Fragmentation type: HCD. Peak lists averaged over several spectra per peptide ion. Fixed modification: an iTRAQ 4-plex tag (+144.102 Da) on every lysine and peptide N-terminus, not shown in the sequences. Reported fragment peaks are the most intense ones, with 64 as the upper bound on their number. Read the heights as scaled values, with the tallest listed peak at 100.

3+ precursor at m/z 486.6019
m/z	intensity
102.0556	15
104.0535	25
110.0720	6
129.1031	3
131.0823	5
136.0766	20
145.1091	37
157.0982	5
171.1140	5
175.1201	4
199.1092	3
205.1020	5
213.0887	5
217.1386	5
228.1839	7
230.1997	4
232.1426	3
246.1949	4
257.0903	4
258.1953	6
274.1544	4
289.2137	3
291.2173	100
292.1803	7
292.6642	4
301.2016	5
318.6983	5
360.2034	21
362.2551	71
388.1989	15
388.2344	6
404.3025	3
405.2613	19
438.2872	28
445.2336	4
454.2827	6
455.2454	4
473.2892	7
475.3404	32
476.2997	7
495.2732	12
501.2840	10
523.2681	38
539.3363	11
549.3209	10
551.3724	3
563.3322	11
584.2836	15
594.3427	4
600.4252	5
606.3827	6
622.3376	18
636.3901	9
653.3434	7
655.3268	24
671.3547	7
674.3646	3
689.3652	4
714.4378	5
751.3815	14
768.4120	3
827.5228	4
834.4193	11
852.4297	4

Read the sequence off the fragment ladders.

The neutral mass is 1456.784 Da for the 3+ precursor at m/z 486.6019.

Reading the y ions from the C-terminus, with water plus a proton (19.018) as the start:
y1 291.2173: +272.1995 = K(+144.10)
y2 362.2551: +71.0378 = A
y3 475.3404: +113.0853 = L/I
y4 606.3827: +131.0423 = M
Last y ion to MH+: 851.41 = a stretch of undetermined residues

With a proton (1.007) as the starting point, the b ladder from the N-terminus reads:
b1 232.1426: +231.1353 = S with the terminal +144.10
b2 360.2034: +128.0608 = Q
b3 523.2681: +163.0647 = Y
b4 622.3376: +99.0695 = V
b5 751.3815: +129.0439 = E
b6 852.4297: +101.0482 = T

We match the spectrum to SQYVETMLAK, calculated mass 1456.784 Da. Note that the steps do not separate L from I.

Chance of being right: 99%
Peaks accounted for: 102.0556: imm E, 104.0535: imm M, 136.0766: imm Y, 145.1091: intact tag, 232.1426: b1, 291.2173: y1, 360.2034: b2, 362.2551: y2, 475.3404: y3, 495.2732: a3, 523.2681: b3, 594.3427: a4, 606.3827: y4, 622.3376: b4, 751.3815: b5, 834.4193: b6-H2O, 852.4297: b6